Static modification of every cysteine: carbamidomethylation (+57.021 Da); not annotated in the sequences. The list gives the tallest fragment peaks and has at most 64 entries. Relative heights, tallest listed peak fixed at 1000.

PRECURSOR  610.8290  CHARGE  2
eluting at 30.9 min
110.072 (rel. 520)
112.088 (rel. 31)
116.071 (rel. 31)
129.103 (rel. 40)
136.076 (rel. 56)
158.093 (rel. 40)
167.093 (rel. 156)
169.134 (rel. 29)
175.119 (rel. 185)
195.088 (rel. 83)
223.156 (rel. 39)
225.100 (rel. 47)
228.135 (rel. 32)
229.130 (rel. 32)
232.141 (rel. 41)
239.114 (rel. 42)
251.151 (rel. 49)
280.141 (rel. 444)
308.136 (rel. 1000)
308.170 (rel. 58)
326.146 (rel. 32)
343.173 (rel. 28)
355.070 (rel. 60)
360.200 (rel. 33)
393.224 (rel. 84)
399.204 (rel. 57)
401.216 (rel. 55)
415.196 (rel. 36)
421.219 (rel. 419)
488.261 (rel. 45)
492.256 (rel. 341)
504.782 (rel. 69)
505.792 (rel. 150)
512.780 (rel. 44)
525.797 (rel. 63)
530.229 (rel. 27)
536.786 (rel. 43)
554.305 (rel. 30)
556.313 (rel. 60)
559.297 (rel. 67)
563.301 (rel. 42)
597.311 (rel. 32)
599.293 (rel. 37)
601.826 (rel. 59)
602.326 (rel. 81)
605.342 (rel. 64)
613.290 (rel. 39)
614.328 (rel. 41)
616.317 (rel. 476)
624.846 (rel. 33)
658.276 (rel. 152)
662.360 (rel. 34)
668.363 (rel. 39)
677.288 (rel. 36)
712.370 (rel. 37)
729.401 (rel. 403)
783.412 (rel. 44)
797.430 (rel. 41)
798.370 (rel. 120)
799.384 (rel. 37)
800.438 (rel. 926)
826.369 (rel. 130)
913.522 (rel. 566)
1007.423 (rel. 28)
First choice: [Acetyl]-AGHLALGAQQGR
How sure: almost certain, 99%
PTMs: acetylation on the N-terminus | Elemental formula: C51H85N19O16 | Share of listed intensity explained: 79% | Bonds covered: 11 of 11 | Stretches of unproven order: none
Ion assignments:
175.119 → y(1)
232.141 → y(2)
360.200 → y(3)
488.261 → y(4)
559.297 → y(5)
616.317 → y(6)
729.401 → y(7)
800.438 → y(8)
913.522 → y(9)
525.797 → y(10)^2
554.305 → y(11)^2
308.136 → b(3)
421.219 → b(4)
492.256 → b(5)
605.342 → b(6)
662.360 → b(7)
158.093 → y(1)-17
343.173 → y(3)-17
599.293 → y(6)-17
712.370 → y(7)-17
783.412 → y(8)-17
280.141 → a(3)
393.224 → a(4)
601.826 → precursor-18^2
167.093 → internal GH-28
195.088 → internal GH
223.156 → internal HL-28
251.151 → internal HL
308.170 → internal GHL
110.072 → immonium H
112.088 → immonium R-17
602.326 → precursor-18^2 M+1

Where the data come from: Biological source: Homo sapiens. Peptide fragmentation: HCD.